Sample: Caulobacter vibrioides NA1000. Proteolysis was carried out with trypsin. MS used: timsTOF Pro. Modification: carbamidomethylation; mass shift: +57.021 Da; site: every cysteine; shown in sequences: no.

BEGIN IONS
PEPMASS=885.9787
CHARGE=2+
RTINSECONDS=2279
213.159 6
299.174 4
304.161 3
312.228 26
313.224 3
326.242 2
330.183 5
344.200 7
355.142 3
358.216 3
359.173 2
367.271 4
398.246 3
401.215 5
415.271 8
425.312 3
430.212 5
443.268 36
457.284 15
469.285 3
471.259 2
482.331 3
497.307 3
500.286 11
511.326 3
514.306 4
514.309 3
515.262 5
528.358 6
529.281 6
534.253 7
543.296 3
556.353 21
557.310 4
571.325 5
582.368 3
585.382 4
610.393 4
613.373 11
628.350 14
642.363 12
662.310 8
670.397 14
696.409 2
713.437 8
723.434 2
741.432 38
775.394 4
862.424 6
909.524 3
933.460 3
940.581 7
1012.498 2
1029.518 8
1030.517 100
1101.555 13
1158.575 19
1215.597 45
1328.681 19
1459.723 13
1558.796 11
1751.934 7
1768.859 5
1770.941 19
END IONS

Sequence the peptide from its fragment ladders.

Precursor neutral mass is 1769.943 Da (m/z 885.9787, charge state 2+).

y-ion ladder, read starting at the C-terminus, from H2O plus a proton (19.018):
y2 304.161: +285.143 = maybe E + R, or V + W; order not shown
y4 534.253: +230.092 = maybe E + T, or M + V; order not shown
y5 662.310: +128.057 = Q
y6 775.394: +113.084 = L/I
y7 862.424: +87.030 = S
y8 933.460: +71.036 = A
y9 1030.517: +97.057 = P
y10 1101.555: +71.038 = A
y11 1158.575: +57.020 = G
y12 1215.597: +57.022 = G
y13 1328.681: +113.084 = L/I
y14 1459.723: +131.042 = M
y15 1558.796: +99.073 = V
Gap from the last y ion to MH+: 212.15 = maybe L/I + V; order not shown

Beginning at a proton (1.007), read the b ions from the N-terminus:
b2 213.159: +212.152 = maybe L/I + V; order not shown
b3 312.228: +99.069 = V
b4 443.268: +131.040 = M
b5 556.353: +113.085 = L/I
b6 613.373: +57.020 = G
b7 670.397: +57.024 = G
b8 741.432: +71.035 = A
b10 909.524: +168.092 = maybe A + P; order not shown

Result: <212.152>VMLGGAPASLQ<230.092><285.143>, incomplete where a mass is shown. L is written for L/I.

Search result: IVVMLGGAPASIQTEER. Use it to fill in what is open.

Gap 212.152 -> IV (212.152)
Gap 230.092 -> TE (230.090)
Gap 285.143 -> ER (285.144)
Whole peptide: calculated 1769.935 Da, measured 1769.943.

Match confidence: firm
Peaks accounted for: 1030.517 y9; 1215.597 y12; 741.432 b8; 443.268 b4; 312.228 b3; 556.353 b5; 1328.681 y13; 1158.575 y11; 1770.941 p; 670.397 b7; 1459.723 y14; 1101.555 y10; 1558.796 y15; 613.373 b6; 415.271 a4; 662.310 y5; 713.437 a8; 344.200 VML internal; 534.253 y4; 528.358 a5; 862.424 y7; 213.159 b2; 330.183 VVM internal; 775.394 y6; 299.174 LGGA internal; 585.382 a6; 933.460 y8; 909.524 b10; 304.161 y2; 1012.498 y9-H2O; 359.173 MLGG internal